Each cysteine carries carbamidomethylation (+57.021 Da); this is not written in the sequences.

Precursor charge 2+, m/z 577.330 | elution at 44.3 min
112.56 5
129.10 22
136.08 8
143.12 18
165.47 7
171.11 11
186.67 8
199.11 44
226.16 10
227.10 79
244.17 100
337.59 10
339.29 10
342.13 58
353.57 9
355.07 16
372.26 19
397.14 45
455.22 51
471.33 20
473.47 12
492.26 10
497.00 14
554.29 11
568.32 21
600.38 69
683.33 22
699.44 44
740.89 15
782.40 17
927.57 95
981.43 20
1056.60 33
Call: PEDLVEVKPK - 99%
Monoisotopic mass: 1152.6390 Da
Share of listed intensity explained: 77%
Source protein: Plastin-3 (PLS3, P13797)
Residues: 604-613
Neutral mass: 1152.645 Da
Order taken from the database: P9-K10
Fragment assignments: 129.10 is y1-H2O; 199.11 is a2; 226.16 is y2-H2O; 227.10 is b2; 244.17 is y2; 342.13 is b3; 372.26 is y3; 455.22 is b4; 471.33 is y4; 554.29 is b5; 568.32 is precursor-H2O^2; 600.38 is y5; 683.33 is b6; 699.44 is y6; 782.40 is b7; 927.57 is y8; 1056.60 is y9

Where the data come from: This one is from Homo sapiens. Fragmentation: HCD.